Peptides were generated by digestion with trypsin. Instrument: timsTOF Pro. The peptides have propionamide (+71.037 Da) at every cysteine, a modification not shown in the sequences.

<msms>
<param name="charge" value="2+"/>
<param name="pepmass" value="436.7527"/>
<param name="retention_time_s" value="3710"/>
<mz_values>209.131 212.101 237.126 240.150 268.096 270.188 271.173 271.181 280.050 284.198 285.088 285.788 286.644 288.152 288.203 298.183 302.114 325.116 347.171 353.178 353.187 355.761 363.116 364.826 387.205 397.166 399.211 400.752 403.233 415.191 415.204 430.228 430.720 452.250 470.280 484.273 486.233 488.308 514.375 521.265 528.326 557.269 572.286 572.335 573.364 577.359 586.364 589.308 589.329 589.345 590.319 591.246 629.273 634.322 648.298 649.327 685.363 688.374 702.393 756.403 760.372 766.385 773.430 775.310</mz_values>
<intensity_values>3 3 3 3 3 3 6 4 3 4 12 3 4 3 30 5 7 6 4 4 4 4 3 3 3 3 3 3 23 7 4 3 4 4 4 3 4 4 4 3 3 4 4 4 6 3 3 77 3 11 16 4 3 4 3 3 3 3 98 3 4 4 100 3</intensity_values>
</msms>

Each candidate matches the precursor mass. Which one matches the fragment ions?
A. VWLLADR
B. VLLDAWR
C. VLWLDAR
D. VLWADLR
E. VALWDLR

Select E (VALWDLR).

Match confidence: 90%
Runners-up: VAIWDLR (prob. 10%)
Peak assignments, assuming the first: y2-17 271.17 | b3 284.20 | y4-17^2 286.64 | y2 288.20 | int WD 302.11 | y3 403.23 | b4 470.28 | int ALWD 486.23 | y4-17 572.29 | y4 589.31 | y5-17 685.36 | y5 702.39 | y6-17 756.40 | y6 773.43